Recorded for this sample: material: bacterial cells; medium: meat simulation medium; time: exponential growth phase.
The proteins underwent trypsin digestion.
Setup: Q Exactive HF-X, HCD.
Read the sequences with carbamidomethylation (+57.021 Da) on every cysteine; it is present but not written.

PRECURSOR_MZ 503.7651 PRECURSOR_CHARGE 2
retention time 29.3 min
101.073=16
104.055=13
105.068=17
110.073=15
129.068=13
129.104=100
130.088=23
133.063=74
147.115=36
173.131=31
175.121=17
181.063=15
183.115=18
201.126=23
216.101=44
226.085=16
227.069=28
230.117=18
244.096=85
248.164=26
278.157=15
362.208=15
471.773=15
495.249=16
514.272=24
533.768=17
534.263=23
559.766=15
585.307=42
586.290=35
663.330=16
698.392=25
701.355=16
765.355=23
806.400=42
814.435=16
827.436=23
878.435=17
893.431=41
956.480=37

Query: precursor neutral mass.
That works out to 1005.516 Da: (m/z − 1.00728) × 2.

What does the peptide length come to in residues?
Its length is 9 residues.

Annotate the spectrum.
101.073 is immonium Q, 129.104 is y1-H2O, 130.088 is y1-NH3, 147.115 is y1, 173.131 is a2, 183.115 is b2-H2O, 201.126 is b2, 362.208 is y3, 495.249 is precursor-NH3 2+, 701.355 is y6-H2O, 806.400 is y7, 893.431 is y8

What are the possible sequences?
1) LSSDELSQK, confident

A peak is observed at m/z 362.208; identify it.
The ion observed at m/z 362.208 is y3. It represents the last 3 residues (SQK), charge 1+.

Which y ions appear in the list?
y1, y3, y7 and y8.

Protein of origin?
PRD domain-containing protein (MX635_07070, A0AAW8R927, Carnobacterium divergens), residues 50 to 58 (shared; other genes: 1).

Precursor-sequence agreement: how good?
A theoretical m/z of 503.7562 puts the error at +17.7 ppm.